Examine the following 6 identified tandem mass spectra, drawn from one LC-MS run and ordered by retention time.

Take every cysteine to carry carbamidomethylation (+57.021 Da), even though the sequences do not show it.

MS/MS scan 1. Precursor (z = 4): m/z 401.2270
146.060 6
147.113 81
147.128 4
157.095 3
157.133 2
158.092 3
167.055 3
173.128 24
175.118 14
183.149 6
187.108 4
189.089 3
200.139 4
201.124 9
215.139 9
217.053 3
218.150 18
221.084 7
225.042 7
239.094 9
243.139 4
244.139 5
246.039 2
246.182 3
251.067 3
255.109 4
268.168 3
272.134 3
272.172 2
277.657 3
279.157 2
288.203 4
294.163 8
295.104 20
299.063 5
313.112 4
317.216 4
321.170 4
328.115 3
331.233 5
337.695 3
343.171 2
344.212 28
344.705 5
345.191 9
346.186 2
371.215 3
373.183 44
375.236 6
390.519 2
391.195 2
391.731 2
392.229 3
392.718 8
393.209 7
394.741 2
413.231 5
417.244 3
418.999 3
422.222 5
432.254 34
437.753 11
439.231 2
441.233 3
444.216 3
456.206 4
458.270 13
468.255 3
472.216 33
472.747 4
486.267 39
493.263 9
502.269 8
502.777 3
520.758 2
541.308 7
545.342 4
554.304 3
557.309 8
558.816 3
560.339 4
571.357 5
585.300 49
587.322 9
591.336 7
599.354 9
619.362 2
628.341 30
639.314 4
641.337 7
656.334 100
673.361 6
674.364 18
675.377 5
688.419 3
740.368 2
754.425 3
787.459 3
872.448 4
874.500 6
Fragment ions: y1+ 147.113, b2+ 244.139, y2+ 246.182, y3+ 317.216, y6++ 337.695, a3+ 345.191, b3+ 373.183, y8++ 437.753, a4+ 458.270, b4-H2O+ 468.255, b4+ 486.267, y9-H2O++ 493.263, y9++ 502.269, y10++ 558.816, y5+ 560.339, a5+ 571.357, b5+ 599.354, y7+ 787.459, y8+ 874.500
Match: RSELLESLNKDAVK
Est. probability: 99%

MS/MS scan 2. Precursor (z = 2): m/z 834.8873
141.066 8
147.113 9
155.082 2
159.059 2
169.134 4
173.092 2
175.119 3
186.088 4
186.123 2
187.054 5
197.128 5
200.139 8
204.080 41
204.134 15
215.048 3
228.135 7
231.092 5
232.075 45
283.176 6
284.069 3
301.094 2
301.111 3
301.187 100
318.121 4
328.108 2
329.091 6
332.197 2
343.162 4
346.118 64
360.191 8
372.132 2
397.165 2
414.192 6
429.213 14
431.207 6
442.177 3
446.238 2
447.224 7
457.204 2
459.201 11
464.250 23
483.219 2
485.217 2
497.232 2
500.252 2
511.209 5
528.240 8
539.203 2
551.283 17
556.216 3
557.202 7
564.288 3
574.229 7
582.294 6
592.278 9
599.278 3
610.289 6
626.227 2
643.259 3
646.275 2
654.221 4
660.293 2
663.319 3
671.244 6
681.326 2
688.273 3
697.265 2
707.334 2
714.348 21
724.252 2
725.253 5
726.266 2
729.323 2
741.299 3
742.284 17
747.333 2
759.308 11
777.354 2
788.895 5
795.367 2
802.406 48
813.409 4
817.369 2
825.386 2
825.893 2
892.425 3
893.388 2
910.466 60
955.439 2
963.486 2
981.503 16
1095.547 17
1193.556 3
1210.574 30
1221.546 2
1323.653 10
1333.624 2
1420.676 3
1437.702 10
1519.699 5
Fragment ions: y1+ 147.113, PG internal 155.082, PV-CO internal 169.134, AN internal 186.088, y2-H2O+ 186.123, PV internal 197.128, NL-CO internal 200.139, a2+ 204.080, y2+ 204.134, NL internal 228.135, b2+ 232.075, y3-H2O+ 283.176, DNA internal 301.111, y3+ 301.187, a3+ 318.121, b3-H2O+ 328.108, b3-NH3+ 329.091, NLD internal 343.162, b3+ 346.118, PVY internal 360.191, a4+ 431.207, b4-NH3+ 442.177, y4-H2O+ 446.238, y4-NH3+ 447.224, NLDN internal 457.204, b4+ 459.201, y4+ 464.250, y5+ 551.283, b5-H2O+ 556.216, b5-NH3+ 557.202, b5+ 574.229, PVYSY internal 610.289, b6-NH3+ 671.244, b6+ 688.273, y6+ 714.348, b7-H2O+ 741.299, b7-NH3+ 742.284, b7+ 759.308, y7+ 813.409, y8+ 910.466, y9-H2O+ 963.486, y9+ 981.503, y10+ 1095.547, y11-NH3+ 1193.556, y11+ 1210.574, y12+ 1323.653, y13-NH3+ 1420.676, y13+ 1437.702
Match: CANLDNAPVYSYPGK
Est. probability: 99%

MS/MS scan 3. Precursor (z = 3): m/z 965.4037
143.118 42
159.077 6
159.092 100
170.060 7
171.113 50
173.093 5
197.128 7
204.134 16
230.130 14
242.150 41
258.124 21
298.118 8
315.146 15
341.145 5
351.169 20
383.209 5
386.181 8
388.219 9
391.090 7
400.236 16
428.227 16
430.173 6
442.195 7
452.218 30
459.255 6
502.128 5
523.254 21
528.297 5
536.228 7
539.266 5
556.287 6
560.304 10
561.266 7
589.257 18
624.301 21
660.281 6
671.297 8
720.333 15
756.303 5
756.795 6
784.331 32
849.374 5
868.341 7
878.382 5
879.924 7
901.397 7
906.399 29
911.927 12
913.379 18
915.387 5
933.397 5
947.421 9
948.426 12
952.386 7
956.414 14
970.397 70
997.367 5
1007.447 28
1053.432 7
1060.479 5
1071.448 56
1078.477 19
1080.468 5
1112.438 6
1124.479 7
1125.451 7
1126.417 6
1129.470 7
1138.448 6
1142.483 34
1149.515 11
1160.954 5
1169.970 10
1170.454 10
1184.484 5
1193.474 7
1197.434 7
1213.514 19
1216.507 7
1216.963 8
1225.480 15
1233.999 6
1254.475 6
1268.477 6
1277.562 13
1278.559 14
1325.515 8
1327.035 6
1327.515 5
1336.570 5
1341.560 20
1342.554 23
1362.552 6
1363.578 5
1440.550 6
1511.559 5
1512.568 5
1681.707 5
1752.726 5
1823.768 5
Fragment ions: a2+ 143.118, TG internal 159.077, imm(W) 159.092, b2+ 171.113, AT internal 173.093, y2+ 204.134, AW-CO internal 230.130, b3+ 242.150, AW internal 258.124, WQ internal 315.146, y3+ 351.169, AWQ internal 386.181, y4-CH4SO+ 388.219, DCD internal 391.090, a4+ 400.236, b4+ 428.227, WQD internal 430.173, y4+ 452.218, y5-CH4SO+ 459.255, y5+ 523.254, a5+ 528.297, y10++ 536.228, b5-NH3+ 539.266, b5+ 556.287, y6-CH4SO+ 560.304, y6+ 624.301, b11-NH3++ 660.281, y7-CH4SO+ 720.333, y7+ 784.331, y8-CH4SO+ 849.374, b15-NH3++ 868.341, y17++ 901.397, y9-CH4SO+ 906.399, y8+ 913.379, y9-H2O+ 952.386, y9+ 970.397, y10-CH4SO+ 1007.447, y10-H2O+ 1053.432, y10+ 1071.448, y11-CH4SO+ 1078.477, y20++ 1112.438, y11-H2O+ 1124.479, y11-NH3+ 1125.451, y11+ 1142.483, y12-CH4SO+ 1149.515, y21-H2O++ 1160.954, y21++ 1169.970, y12+ 1213.514, y22-NH3++ 1225.480, y22++ 1233.999, y13-CH4SO+ 1278.559, y13-NH3+ 1325.515, y23++ 1327.035, b11+ 1336.570, y13+ 1342.554, y24++ 1362.552, b14+ 1681.707, b15+ 1752.726, b16+ 1823.768
Match: GLAWQDCDFKDSEEAATGECTATM[+15.9949]GK
Est. probability: 99%

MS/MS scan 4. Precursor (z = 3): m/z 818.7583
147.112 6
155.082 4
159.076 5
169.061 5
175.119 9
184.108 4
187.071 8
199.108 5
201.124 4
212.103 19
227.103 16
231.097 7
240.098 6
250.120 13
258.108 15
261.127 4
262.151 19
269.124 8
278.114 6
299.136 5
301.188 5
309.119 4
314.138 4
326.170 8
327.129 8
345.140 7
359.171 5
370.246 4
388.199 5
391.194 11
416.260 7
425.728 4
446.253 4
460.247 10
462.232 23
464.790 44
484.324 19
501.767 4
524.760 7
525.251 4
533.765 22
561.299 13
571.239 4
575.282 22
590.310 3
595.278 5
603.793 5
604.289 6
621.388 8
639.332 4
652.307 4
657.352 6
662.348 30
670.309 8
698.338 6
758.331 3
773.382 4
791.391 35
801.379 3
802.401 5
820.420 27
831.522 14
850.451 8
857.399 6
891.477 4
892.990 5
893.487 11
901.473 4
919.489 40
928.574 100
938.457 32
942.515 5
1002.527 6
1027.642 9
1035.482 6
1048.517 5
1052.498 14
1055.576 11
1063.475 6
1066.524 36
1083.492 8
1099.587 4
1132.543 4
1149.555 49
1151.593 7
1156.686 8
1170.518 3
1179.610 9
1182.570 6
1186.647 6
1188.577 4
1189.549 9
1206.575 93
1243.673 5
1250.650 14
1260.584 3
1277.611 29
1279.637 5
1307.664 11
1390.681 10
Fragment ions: a2+ 159.076, b2-H2O+ 169.061, y1+ 175.119, b2+ 187.071, b3-H2O+ 240.098, b3+ 258.108, PEV internal 326.170, b4-H2O+ 327.129, b4+ 345.140, y3-NH3+ 370.246, y7++ 416.260, y8++ 464.790, y4+ 484.324, b6+ 571.239, y5+ 621.388, b7+ 670.309, y7+ 831.522, y16++ 892.990, y16++ M+1 893.487, y8+ 928.574, y17++ 942.515, y9+ 1027.642, y19++ 1055.576, y10+ 1156.686, b12+ 1170.518
Match: EGASPEVGSLDQQEVPPLHPVIR
Est. probability: 99%

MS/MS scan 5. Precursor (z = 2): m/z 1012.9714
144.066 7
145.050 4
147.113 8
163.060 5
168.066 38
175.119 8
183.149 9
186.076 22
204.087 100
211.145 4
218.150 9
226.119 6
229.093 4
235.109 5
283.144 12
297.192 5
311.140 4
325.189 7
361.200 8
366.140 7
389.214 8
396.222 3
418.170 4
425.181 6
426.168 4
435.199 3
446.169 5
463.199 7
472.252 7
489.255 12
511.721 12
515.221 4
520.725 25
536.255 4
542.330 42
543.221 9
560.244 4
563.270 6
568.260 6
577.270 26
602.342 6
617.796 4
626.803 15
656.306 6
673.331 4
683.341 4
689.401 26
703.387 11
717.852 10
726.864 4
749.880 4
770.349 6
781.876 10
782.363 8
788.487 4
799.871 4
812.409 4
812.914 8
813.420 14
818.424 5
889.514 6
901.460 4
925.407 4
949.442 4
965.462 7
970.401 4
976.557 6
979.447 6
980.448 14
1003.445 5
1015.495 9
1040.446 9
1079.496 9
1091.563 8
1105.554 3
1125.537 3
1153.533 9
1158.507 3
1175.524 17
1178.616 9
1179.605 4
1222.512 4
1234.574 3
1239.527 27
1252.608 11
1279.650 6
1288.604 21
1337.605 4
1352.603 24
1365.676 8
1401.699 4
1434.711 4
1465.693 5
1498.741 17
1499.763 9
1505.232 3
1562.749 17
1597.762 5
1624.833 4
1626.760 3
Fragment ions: y1+ 175.119, b2+ 235.109, NPI internal 325.189, y2+ 361.200, a4+ 435.199, b4-NH3+ 446.169, b4+ 463.199, y3+ 489.255, b5-NH3+ 543.221, b5+ 560.244, y4+ 602.342, b6-NH3+ 656.306, b6+ 673.331, y5+ 703.387, y12-CH4SO++ 749.880, y12++ 781.876, y6+ 818.424, y7-CH4SO+ 901.460, y7+ 965.462, y8-CH4SO+ 1015.495, y8+ 1079.496, y9-CH4SO+ 1175.524, y9-NH3+ 1222.512, y9+ 1239.527, y10-CH4SO+ 1288.604, y10+ 1352.603, y11-CH4SO+ 1401.699, y11+ 1465.693, y12-CH4SO+ 1498.741, y12+ 1562.749
Match: FSNNPILCNM[+15.9949]DTIQWR
Est. probability: 99%

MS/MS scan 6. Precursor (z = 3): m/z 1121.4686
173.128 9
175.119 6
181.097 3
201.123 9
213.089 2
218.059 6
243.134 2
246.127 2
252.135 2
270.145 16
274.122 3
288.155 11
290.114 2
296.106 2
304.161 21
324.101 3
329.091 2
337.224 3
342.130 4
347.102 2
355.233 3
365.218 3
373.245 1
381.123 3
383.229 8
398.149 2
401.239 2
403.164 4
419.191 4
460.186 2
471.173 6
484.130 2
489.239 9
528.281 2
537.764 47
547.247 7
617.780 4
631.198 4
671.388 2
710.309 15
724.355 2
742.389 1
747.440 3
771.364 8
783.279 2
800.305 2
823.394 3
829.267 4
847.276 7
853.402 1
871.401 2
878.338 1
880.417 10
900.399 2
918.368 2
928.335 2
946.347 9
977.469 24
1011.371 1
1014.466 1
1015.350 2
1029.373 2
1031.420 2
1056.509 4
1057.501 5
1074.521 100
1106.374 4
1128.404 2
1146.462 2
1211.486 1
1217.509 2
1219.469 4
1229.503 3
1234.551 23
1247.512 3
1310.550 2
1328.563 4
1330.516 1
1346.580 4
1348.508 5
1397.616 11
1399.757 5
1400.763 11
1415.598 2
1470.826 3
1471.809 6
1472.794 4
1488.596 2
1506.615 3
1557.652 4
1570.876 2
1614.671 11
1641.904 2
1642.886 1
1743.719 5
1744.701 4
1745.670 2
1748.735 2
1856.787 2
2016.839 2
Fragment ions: a2+ 173.128, y1+ 175.119, b2+ 201.123, PD internal 213.089, GC internal 218.059, LE internal 243.134, CL-CO internal 246.127, PPG internal 252.135, b3-H2O+ 270.145, CL internal 274.122, b3+ 288.155, CY-CO internal 296.106, y2+ 304.161, CY internal 324.101, EGC-H2O internal 329.091, PDE internal 342.130, EGC internal 347.102, PPGL internal 365.218, a4+ 373.245, GCY internal 381.123, b4-H2O+ 383.229, b4+ 401.239, CLE internal 403.164, y3+ 419.191, CLEG internal 460.186, PDEE internal 471.173, CYC internal 484.130, y8++ 489.239, PPGLY internal 528.281, y9++ 537.764, y4+ 547.247, y10++ 617.780, PDEEC internal 631.198, y5+ 710.309, b7-H2O+ 724.355, y6+ 823.394, b8+ 871.401, y7+ 880.417, y8+ 977.469, y9-H2O+ 1056.509, y9-NH3+ 1057.501, y9+ 1074.521, b11-H2O+ 1229.503, y10+ 1234.551, b11+ 1247.512, b12-H2O+ 1328.563, b12+ 1346.580, y11+ 1397.616, b13-H2O+ 1488.596, b13+ 1506.615, y12+ 1557.652, y13+ 1614.671, y14+ 1743.719, b15+ 1748.735, y15+ 1856.787, y16+ 2016.839
Match: SLSLPDEECSEVCLEGCYCPPGLYQDER
Est. probability: 99%

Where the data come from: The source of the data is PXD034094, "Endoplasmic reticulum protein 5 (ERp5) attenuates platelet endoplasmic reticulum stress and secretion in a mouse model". The sample analysed here came from Mus musculus. Sample conditions: genotype: wild type; material: platelet releasate; treatment: thrombin 0.5 U/ml; time: 5 min; sex: male. The peptides result from digestion with trypsin. Acquisition: HCD on Q Exactive HF.